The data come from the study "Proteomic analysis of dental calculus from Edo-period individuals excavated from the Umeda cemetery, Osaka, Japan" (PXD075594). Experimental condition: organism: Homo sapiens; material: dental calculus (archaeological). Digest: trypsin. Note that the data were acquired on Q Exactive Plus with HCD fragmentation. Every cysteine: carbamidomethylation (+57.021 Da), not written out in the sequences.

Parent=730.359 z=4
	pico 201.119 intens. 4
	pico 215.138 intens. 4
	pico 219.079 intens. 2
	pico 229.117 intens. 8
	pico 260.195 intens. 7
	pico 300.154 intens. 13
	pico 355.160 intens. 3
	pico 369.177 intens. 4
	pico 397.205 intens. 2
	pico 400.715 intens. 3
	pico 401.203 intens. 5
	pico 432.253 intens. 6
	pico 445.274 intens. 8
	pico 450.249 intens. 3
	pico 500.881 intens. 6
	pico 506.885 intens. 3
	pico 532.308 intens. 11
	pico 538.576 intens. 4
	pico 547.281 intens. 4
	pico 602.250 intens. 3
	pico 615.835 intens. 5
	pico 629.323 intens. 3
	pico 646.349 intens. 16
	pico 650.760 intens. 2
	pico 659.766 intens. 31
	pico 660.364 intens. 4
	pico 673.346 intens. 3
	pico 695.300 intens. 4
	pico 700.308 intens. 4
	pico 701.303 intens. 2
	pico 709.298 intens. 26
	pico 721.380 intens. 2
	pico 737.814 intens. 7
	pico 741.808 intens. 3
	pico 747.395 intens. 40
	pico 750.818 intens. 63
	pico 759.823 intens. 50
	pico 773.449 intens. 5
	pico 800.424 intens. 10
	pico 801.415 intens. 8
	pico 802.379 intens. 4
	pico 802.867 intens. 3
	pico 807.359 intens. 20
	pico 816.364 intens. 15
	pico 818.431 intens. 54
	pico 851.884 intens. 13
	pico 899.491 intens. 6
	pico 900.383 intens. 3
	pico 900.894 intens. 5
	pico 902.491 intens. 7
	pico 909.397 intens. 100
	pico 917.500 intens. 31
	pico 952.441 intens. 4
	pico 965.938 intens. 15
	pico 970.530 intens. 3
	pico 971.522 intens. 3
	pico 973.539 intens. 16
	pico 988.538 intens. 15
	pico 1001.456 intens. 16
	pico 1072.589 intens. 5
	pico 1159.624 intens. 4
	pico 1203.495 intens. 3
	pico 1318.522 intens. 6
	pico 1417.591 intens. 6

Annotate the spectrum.
909.397: b17^2+; 750.818: b14-H2O^2+; 818.431: y8; 759.823: b14^2+; 747.395: y7; 917.500: y9; 659.766: b12^2+; 709.298: b13^2+; 807.359: b15-H2O^2+; 646.349: y6; 1001.456: b19^2+; 816.364: b15^2+; 988.538: y10; 965.938: b18^2+; 851.884: b16^2+; 532.308: y5; 800.424: y8-H2O; 445.274: y4; 260.195: y2; 1318.522: b12; 899.491: y9-H2O; 1417.591: b13; 401.203: y8-NH3^2+; 700.308: b6; 215.138: int TI; 400.715: y8-H2O^2+; 602.250: b11^2+; 450.249: y9-H2O^2+; 629.323: y6-NH3; 1203.495: b11; 506.885: b14^3+; 970.530: y10-H2O; 900.383: b17-H2O^2+; 219.079: b2; 650.760: b12-H2O^2+

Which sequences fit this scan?
SMTSHRSGETEDVTIADLAVATNSGQIK
Match confidence: high, 99%
Not ruled out: n/a
Probably mixed in: IDASVAELLDERK (2+), giving 229.117: b2; 300.154: b3; 432.253: y3; 547.281: y4; 660.364: y5; 773.449: y6; 902.491: y7; 1072.589: y9; 1159.624: y10